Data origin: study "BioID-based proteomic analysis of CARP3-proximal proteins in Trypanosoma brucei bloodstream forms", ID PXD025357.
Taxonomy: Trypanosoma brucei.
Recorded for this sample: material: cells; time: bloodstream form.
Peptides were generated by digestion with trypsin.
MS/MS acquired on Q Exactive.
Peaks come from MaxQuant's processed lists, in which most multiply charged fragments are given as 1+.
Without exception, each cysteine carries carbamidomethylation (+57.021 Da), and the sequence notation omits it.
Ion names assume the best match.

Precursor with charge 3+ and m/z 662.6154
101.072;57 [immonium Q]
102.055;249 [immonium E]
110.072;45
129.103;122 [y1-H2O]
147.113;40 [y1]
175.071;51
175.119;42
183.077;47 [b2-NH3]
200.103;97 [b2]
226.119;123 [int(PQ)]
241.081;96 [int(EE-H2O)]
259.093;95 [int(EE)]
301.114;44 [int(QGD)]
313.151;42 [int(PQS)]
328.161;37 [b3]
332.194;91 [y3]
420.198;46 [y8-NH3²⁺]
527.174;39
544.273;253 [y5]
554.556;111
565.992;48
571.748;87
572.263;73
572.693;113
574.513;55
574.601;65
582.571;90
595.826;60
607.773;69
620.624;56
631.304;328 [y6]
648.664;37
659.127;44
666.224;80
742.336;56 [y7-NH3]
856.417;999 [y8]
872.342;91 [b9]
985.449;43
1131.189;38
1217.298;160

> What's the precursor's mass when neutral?
1984.824 Da = 3 × (m/z − 1.00728).

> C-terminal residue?
Lysine, symbol K.

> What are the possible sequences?
1) AQQGDGGEEEEPQSPDGQK, 0.99

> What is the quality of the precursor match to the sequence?
By calculation the m/z is 662.6155, which means an error of -0.1 ppm.

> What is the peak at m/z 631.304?
m/z: 631.304 | Ion: y6 | Description: the last 6 residues (SPDGQK), charge 1+

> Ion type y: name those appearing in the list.
y1, y3, y5, y6 and y8.

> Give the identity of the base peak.
That's y8 at m/z 856.417, in other words the last 8 residues (PQSPDGQK), charge 1+.